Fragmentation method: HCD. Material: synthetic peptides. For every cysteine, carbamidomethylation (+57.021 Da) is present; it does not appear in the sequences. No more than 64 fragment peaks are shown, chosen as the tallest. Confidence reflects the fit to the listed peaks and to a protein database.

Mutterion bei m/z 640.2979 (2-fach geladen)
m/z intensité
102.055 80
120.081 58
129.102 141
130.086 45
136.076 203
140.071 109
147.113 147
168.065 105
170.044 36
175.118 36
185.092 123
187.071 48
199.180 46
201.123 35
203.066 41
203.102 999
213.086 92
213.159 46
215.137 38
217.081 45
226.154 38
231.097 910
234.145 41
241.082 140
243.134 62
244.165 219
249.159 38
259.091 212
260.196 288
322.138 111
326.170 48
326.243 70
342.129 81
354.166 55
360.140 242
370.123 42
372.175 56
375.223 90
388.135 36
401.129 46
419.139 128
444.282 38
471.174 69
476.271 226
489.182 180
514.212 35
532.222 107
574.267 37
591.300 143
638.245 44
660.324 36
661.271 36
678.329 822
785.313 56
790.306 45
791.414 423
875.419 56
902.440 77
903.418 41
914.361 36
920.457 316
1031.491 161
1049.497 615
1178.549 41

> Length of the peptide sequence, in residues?
It has 11 residues.

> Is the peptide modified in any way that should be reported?
No, none to report.

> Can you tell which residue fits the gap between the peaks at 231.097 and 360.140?
A difference of 129.043 is observed; it matches glutamate (E), residue mass 129.043.

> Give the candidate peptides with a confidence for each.
TEEEISDTDLK (secure)

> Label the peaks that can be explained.
147.11  y1
260.20  y2
375.22  y3
476.27  y4
591.30  y5
678.33  y6
791.41  y7
920.46  y8
1049.50  y9
1178.55  y10
231.10  b2
360.14  b3
489.18  b4
129.10  y1-H2O
130.09  y1-NH3
574.27  y5-NH3
660.32  y6-H2O
902.44  y8-H2O
1031.49  y9-H2O
213.09  b2-H2O
342.13  b3-H2O
471.17  b4-H2O
203.10  a2
201.12  internal-IS
203.07  internal-SD
215.14  internal-EI-CO
217.08  internal-DT
241.08  internal-EE-H2O
243.13  internal-EI
259.09  internal-EE
354.17  internal-EEI-H2O
370.12  internal-EEE-H2O
372.18  internal-EEI
388.14  internal-EEE
419.14  internal-SDTD
102.06  E immonium

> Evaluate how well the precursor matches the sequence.
The error is -1.1 ppm, given a calculated m/z of 640.2986.